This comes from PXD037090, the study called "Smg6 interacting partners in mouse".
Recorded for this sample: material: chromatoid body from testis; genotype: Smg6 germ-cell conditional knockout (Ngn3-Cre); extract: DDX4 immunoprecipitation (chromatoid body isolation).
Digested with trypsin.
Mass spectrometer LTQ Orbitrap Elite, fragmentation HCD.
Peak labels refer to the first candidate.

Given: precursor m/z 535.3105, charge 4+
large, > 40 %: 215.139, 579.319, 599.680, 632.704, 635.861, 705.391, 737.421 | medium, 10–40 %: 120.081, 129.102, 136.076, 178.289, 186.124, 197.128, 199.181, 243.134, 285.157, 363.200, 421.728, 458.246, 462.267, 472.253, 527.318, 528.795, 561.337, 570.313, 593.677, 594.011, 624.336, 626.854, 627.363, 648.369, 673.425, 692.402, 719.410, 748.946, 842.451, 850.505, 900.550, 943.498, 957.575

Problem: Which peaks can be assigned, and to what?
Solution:
  363.200 y3
  462.267 y4
  561.337 y5
  648.369 y6
  705.391 y7
  842.451 y8
  421.728 y8^2+
  943.498 y9
  472.253 y9^2+
  528.795 y10^2+
  579.319 y11^2+
  635.861 y12^2+
  692.402 y13^2+
  748.946 y14^2+
  599.680 y17^3+
  632.704 y18^3+
  243.134 b2
  570.313 y11-H2O^2+
  626.854 y12-H2O^2+
  624.336 b6-H2O
  737.421 b7-H2O
  850.505 b8-H2O
  215.139 a2
  186.124 internal GK

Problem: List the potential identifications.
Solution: ELVDGKLILTLTHGSVVSTR (confidence 99%)

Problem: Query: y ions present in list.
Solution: y3, y4, y5, y6, y7, y8, y9, y10, y11, y12, y13, y14, y17 and y18.